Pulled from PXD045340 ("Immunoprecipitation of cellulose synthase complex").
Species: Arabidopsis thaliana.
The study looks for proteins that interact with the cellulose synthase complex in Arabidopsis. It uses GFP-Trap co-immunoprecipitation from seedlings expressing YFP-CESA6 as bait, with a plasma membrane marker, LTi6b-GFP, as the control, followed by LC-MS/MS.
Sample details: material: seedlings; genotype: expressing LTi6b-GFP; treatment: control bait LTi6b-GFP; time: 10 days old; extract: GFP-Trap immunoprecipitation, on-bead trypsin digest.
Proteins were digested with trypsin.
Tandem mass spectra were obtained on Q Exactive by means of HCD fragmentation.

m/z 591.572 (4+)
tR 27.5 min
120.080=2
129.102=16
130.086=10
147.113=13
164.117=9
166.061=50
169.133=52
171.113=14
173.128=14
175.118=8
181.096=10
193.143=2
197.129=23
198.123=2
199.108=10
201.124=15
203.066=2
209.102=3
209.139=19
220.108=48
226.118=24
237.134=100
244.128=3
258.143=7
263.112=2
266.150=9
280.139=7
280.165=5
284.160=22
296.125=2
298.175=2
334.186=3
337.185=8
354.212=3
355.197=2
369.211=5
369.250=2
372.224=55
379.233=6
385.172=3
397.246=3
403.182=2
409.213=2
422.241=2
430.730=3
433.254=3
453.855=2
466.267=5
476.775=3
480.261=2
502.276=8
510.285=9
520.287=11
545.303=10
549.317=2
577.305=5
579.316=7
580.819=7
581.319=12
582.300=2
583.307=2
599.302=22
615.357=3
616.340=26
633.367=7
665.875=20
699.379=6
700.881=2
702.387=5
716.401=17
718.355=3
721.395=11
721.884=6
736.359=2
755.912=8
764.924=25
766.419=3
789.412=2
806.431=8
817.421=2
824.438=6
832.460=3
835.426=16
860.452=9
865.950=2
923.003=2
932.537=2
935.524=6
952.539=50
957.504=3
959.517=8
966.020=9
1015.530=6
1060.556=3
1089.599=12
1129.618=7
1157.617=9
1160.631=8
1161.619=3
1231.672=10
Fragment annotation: 129.102: y1-H2O; 130.086: y1-NH3; 147.113: y1; 169.133: internal PV-CO; 171.113: internal VA; 173.128: internal SL-CO; 181.096: internal PT-H2O; 197.129: internal PV; 198.123: internal PQ-CO; 199.108: internal PT; 201.124: internal SL; 203.066: internal SD; 209.102: internal AH; 209.139: a2; 226.118: internal PQ; 237.134: b2; 258.143: y2-NH3; 266.150: internal PVS-H2O; 280.139: internal AAH; 280.165: internal PTV-H2O; 284.160: internal PVS; 298.175: internal PTV; 334.186: b3; 354.212: y3-H2O; 355.197: y3-NH3; 369.211: internal PTVA; 372.224: y3; 397.246: internal PVSL; 403.182: internal SLSD; 409.213: b8-H2O++; 433.254: b4; 476.775: y8++; 502.276: b5-H2O; 510.285: y14+++; 520.287: b5; 545.303: y9++; 577.305: internal PTVAAH; 580.819: y10++; 581.319: internal PRPMV; 599.302: internal PVSLSD; 615.357: b6-H2O; 616.340: y11++; 633.367: b6; 665.875: y12++; 699.379: y6; 702.387: b7-H2O; 716.401: y13++; 755.912: y14-H2O++; 764.924: y14++; 817.421: b8-H2O; 824.438: b16-NH3++; 835.426: b8; 865.950: y16++; 935.524: y8-NH3; 952.539: y8; 957.504: y18-NH3++; 966.020: y18++; 1015.530: y19++; 1089.599: y9; 1160.631: y10; 1231.672: y11
Possible identities: {"VHPVSLSDPTVAAHPRPMVPQK": "99%"}
Modifications: none | Elemental formula: C105H171N31O29S | Share of listed intensity explained: 76% | Backbone bonds with an ion: 15 of 21 | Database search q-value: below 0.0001 | Measured neutral mass: 2362.259 Da | Order not fixed by the main ion series: V1-H2, S7-D8, P15-R16, P17-V19, P20-Q21